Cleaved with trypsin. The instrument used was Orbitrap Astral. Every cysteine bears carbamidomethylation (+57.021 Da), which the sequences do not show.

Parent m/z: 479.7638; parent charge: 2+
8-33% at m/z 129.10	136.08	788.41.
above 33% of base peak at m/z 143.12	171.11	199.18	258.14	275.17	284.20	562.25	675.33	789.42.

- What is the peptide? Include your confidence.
  GLLLGDDQK
Posterior probability: 99%

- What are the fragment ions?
  129.10: y1-H2O | 143.12: a2 | 171.11: b2 | 258.14: y2-NH3 | 275.17: y2 | 284.20: b3 | 562.25: y5 | 675.33: y6 | 788.41: y7

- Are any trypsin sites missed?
  Zero.

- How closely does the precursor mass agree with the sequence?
  The m/z should be 479.7638 in theory, so the error is -0.1 ppm.

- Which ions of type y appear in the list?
  y2, y5, y6 and y7.